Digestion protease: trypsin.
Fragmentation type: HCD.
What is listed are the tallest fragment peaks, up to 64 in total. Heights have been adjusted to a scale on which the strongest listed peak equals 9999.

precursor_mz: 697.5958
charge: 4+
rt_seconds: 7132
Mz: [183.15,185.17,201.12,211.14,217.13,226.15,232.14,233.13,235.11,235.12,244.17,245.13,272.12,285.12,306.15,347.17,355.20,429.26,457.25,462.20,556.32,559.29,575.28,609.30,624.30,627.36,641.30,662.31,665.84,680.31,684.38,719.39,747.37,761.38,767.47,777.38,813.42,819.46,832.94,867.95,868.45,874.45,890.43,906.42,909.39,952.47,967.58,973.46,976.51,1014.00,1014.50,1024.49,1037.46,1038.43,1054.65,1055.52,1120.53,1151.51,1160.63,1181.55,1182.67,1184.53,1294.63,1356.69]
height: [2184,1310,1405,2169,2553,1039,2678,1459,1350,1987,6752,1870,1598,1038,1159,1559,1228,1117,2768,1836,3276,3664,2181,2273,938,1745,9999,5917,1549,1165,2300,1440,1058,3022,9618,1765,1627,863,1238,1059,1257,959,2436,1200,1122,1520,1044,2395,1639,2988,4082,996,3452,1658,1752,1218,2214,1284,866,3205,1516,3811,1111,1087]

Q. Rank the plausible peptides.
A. RSNVVAGESGGITQHIGAYEVSLDDGR
Assignment confidence: 99%
Not ruled out: none

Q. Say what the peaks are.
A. y2 (232.14), y3 (347.17), a4 (429.26), b4 (457.25), y4 (462.20), b5 (556.32), y5 (575.28), b6 (627.36), y6 (662.31), b7 (684.38), b15^2+ (747.37), y7 (761.38), b8 (813.42), b18^2+ (867.95), b18^2+ isotope (868.45), y8 (890.43), b20^2+ (1014.00), b11 (1014.50), y11 (1181.55), y12 (1294.63), b14 (1356.69)
Probably mixed in: LPFMESM(ox)GLEPK (2+), giving b2 (211.14), y2 (244.17), y7 (777.38), y8 (906.42), b8 (909.39), y9 (1037.46), b10 (1151.51), y10 (1184.53)